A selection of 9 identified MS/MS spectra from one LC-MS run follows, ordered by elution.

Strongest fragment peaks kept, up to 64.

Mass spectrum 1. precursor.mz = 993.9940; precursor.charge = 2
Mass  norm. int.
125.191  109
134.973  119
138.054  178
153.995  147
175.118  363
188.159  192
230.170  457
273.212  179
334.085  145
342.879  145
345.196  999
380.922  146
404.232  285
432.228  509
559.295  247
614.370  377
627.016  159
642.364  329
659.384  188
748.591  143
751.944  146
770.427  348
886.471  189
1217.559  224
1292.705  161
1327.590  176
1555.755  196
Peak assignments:
y1 175.118
whole tag 230.170
b1 345.196
a2 404.232
b2 432.228
y5 559.295
a4 614.370
b4 642.364
b5 770.427
y12 1217.559
y15 1555.755
Sequence: (+229.16)-DSPLQGSGQQNSQAGQR
How sure: probable
Theoretical neutral mass: 1985.9718 Da; Error: +0.8 ppm; Backbone bonds with an ion: 6 of 16; Residues the ladder does not order: P3-L4, G6-S12, Q13-Q16

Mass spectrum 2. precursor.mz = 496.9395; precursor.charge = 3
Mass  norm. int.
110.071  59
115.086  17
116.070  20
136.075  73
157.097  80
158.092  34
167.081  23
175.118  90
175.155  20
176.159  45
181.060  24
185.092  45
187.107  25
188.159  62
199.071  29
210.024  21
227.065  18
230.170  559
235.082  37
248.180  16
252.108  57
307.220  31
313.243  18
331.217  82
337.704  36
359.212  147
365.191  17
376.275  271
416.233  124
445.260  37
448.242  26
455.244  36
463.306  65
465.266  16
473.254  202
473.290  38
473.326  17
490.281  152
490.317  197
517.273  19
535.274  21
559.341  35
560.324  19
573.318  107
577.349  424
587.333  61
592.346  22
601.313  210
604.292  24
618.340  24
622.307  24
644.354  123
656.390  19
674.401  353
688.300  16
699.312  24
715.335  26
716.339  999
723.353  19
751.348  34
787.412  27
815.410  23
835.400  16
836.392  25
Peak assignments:
internal PS-CO 157.097
internal PS-H2O 167.081
internal PS 185.092
whole tag 230.170
a1 331.217
y4²⁺ 337.704
b1 359.212
y1 376.275
b2 416.233
a3 445.260
b3-H2O 455.244
b3 473.254
y2-NH3 473.290
y2 490.317
y3-H2O 559.341
y3-NH3 560.324
a4 573.318
y3 577.349
b4 601.313
y4-H2O 656.390
y4 674.401
b5-NH3 699.312
b5 716.339
a6 787.412
b6 815.410
Sequence: (+229.16)-EGGQDVPSNK(+229.16)
How sure: confident
Theoretical neutral mass: 1487.7986 Da; Error: -1.3 ppm; Backbone bonds with an ion: 9 of 9; Residues the ladder does not order: none

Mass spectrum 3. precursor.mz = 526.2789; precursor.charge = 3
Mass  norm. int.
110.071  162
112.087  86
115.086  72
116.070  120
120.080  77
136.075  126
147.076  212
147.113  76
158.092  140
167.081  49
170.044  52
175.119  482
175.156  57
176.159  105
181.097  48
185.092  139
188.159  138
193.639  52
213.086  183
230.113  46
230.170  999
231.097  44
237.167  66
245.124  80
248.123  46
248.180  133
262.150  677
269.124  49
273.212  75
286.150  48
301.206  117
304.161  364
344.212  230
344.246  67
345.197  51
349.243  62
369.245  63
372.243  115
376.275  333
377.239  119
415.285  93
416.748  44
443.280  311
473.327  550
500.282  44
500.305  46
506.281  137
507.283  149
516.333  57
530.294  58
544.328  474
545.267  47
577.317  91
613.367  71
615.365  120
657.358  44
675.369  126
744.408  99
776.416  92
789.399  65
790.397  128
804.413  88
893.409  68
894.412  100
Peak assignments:
immonium R-NH3 112.087
y1-NH3 158.092
y1 175.119
b1²⁺ 193.639
whole tag 230.170
y2-H2O 286.150
y2 304.161
b2-NH3 500.282
b7²⁺ 530.294
b3-NH3 613.367
Sequence: (+229.16)-RMIETAQVDER
How sure: probable
Theoretical neutral mass: 1575.8242 Da; Error: -5.9 ppm; Backbone bonds with an ion: 4 of 10; Residues the ladder does not order: M2-Q7, V8-D9

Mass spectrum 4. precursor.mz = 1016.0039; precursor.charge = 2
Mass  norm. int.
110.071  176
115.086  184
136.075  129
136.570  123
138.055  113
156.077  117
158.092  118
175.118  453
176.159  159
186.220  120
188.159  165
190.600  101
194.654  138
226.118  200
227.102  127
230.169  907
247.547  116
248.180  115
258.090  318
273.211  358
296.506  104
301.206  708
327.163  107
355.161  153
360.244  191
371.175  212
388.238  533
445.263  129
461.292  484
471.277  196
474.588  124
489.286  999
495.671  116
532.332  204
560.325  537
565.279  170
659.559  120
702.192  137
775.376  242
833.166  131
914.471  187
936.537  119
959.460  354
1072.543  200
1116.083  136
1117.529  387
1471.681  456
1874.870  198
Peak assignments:
y1-NH3 158.092
y1 175.118
internal APG 226.118
whole tag 230.169
internal PC(+57.02) 258.090
a1 273.211
b1 301.206
internal TAPG 327.163
internal PGAE 355.161
a2 360.244
internal PC(+57.02)I 371.175
b2 388.238
a3 461.292
b3-H2O 471.277
b3 489.286
a4 532.332
b4 560.325
y6 775.376
b8 914.471
y8 959.460
b10 1072.543
y10 1117.529
y14 1471.681
Sequence: (+229.16)-ASTAPGAEASPSPC(+57.02)ITER
How sure: probable
Theoretical neutral mass: 2029.9942 Da; Error: -0.4 ppm; Backbone bonds with an ion: 8 of 17; Residues the ladder does not order: P5-E8, A9-S10, P11-S12, P13-E17

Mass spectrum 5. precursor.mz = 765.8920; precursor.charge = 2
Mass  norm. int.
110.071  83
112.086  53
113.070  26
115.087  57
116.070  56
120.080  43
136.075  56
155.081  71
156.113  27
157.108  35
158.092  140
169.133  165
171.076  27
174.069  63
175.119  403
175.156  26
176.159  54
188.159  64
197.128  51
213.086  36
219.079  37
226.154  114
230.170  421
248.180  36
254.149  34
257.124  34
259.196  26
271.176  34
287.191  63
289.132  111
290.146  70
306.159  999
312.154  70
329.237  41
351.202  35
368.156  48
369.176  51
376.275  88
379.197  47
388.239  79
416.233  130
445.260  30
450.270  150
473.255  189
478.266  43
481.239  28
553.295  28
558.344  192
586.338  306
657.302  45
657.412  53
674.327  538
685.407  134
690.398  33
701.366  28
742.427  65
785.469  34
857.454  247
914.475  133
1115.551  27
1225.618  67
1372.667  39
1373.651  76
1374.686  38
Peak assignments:
immonium R-NH3 112.086
internal GP 155.081
y1-H2O 157.108
y1-NH3 158.092
internal PV-CO 169.133
y1 175.119
internal PV 197.128
whole tag 230.170
internal GPV 254.149
a1 259.196
b1 287.191
y2-NH3 289.132
y2 306.159
internal PVD 312.154
internal DGPV 369.176
a2 388.239
b2 416.233
a3 445.260
b3 473.255
a4 558.344
b4 586.338
y6-NH3 657.302
a5 657.412
y6 674.327
b5 685.407
b6 742.427
b7 857.454
b8 914.475
y11 1115.551
b11 1225.618
Sequence: (+229.16)-GEGLVGDGPVDMR
How sure: confident
Theoretical neutral mass: 1529.7711 Da; Error: -1.1 ppm; Backbone bonds with an ion: 10 of 12; Residues the ladder does not order: P9-D11

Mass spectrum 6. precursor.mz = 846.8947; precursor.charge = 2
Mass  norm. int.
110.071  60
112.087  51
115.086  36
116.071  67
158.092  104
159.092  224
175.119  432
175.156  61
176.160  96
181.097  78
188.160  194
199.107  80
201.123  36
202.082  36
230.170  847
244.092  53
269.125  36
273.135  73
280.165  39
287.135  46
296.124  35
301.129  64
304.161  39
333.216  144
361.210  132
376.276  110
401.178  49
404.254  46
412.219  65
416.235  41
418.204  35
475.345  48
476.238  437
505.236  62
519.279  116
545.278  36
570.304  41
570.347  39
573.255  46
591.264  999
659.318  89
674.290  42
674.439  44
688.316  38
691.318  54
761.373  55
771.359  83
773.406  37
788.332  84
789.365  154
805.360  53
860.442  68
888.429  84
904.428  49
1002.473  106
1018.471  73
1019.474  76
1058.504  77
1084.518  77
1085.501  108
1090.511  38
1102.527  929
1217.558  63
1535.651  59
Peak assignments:
immonium R-NH3 112.087
y1-NH3 158.092
immonium W 159.092
y1 175.119
internal PT-H2O 181.097
internal PT 199.107
internal TV 201.123
internal SN 202.082
whole tag 230.170
internal NE 244.092
internal NW-CO 273.135
y2-NH3 287.135
internal NW 301.129
y2 304.161
a1 333.216
b1 361.210
y3-NH3 401.178
internal PTVN 412.219
y3 418.204
b2 476.238
y4 505.236
b3-H2O 573.255
b3 591.264
y5-NH3 674.290
b4 688.316
y5 691.318
a5 761.373
b5-H2O 771.359
y6-NH3 788.332
b5 789.365
y6 805.360
a6 860.442
b6 888.429
y7 904.428
b7 1002.473
y9-H2O 1084.518
y9-NH3 1085.501
y9 1102.527
y10 1217.558
Sequence: (+229.16)-MDDPTVNWSNER
How sure: confident
Theoretical neutral mass: 1691.7776 Da; Error: -1.6 ppm; Backbone bonds with an ion: 11 of 11; Residues the ladder does not order: none

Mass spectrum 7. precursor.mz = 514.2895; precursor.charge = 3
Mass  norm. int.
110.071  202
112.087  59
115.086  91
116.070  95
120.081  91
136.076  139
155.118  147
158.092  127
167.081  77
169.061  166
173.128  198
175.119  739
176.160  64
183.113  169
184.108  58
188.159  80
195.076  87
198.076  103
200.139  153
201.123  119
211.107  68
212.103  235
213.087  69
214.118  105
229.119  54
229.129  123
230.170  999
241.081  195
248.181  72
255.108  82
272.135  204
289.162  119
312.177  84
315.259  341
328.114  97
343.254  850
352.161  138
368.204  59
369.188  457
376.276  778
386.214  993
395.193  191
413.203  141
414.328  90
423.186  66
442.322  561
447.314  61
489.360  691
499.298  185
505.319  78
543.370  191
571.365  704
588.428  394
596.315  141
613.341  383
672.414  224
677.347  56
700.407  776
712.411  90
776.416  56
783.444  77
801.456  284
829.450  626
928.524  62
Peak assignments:
immonium R-NH3 112.087
y1-NH3 158.092
y1 175.119
internal PN-CO 184.108
internal VE-CO 201.123
internal VE-H2O 211.107
internal PN 212.103
internal VN 214.118
internal VE 229.119
whole tag 230.170
y2-NH3 272.135
y2 289.162
a1 315.259
b1 343.254
y3-H2O 368.204
y3-NH3 369.188
y3 386.214
a2 414.328
b2 442.322
y4 499.298
a3 543.370
b3 571.365
y5-NH3 596.315
y5 613.341
a4 672.414
b4 700.407
y6 712.411
a5 801.456
b5 829.450
b6 928.524
Sequence: (+229.16)-LVEEEVNIPNR
How sure: confident
Theoretical neutral mass: 1539.8460 Da; Error: +0.5 ppm; Backbone bonds with an ion: 10 of 10; Residues the ladder does not order: none

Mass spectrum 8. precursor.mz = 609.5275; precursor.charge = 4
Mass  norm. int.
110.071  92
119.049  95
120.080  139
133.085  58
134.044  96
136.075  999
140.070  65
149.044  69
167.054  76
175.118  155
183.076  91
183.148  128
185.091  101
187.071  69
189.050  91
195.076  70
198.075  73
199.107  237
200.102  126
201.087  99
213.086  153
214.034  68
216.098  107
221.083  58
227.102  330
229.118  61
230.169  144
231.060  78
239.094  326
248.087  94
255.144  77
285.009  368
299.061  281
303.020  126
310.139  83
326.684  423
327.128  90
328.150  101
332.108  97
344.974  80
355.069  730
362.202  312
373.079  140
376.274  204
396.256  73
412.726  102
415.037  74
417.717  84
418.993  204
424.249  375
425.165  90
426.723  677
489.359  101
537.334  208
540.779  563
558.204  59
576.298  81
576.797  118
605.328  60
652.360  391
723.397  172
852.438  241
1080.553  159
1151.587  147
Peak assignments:
immonium H 110.071
y1 134.044
immonium Y 136.075
internal AE-H2O 183.076
internal DP-CO 185.091
internal DA 187.071
internal PE-CO 199.107
internal AQ 200.102
internal AE 201.087
internal DP 213.086
internal TN 216.098
internal PE 227.102
internal LD 229.118
whole tag 230.169
y2-NH3 231.060
y2 248.087
internal PET-H2O 310.139
b4²⁺ 326.684
internal PET 328.150
y3-NH3 332.108
b5²⁺ 362.202
a2 396.256
b6-H2O²⁺ 417.717
b2 424.249
b6²⁺ 426.723
b3 537.334
b8²⁺ 540.779
y5-NH3 558.204
b9²⁺ 576.298
b4 652.360
b5 723.397
b6 852.438
b8 1080.553
b9 1151.587
Sequence: (+229.16)-GHLDAELDAYMAQTDPETND
How sure: probable
Theoretical neutral mass: 2434.0797 Da; Error: +0.5 ppm; Backbone bonds with an ion: 9 of 19; Residues the ladder does not order: G1-H2, L7-D8, Y10-T18

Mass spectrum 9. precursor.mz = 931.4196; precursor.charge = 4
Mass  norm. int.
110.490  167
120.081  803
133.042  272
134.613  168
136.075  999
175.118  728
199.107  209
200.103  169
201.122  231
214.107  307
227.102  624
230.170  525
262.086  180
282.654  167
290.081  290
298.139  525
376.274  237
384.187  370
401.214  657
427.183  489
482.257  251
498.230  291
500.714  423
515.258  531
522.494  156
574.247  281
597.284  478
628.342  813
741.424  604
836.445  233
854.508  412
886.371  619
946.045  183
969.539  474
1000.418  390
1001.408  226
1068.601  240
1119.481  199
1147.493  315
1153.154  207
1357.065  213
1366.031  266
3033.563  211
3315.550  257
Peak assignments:
immonium F 120.081
immonium C(cam) 133.042
immonium Y 136.075
y1 175.118
internal PE-CO 199.107
internal PE 227.102
whole tag 230.170
internal C(+57.02)E-CO 262.086
internal C(+57.02)E 290.081
internal PEA 298.139
y3-NH3 384.187
y3 401.214
internal PEAE 427.183
b2 482.257
y4-NH3 498.230
b7²⁺ 500.714
y4 515.258
b8²⁺ 574.247
b3 597.284
y5 628.342
y6 741.424
y7 854.508
b6 886.371
y8 969.539
b7 1000.418
y9 1068.601
b8 1147.493
Sequence: (+229.16)-HDDSSDNFC(+57.02)EADDIQSPEAEYVDLLLNPER
How sure: probable
Theoretical neutral mass: 3721.6529 Da; Error: -1.0 ppm; Backbone bonds with an ion: 13 of 29; Residues the ladder does not order: H1-D2, S4-D6, C9-Y21, P28-E29

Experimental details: The sample originates from Homo sapiens. Conditions of this sample: strain: KKU-100; material: biliary tract cancer cells; extract: whole proteome. Enzyme: trypsin. Recorded on Q Exactive.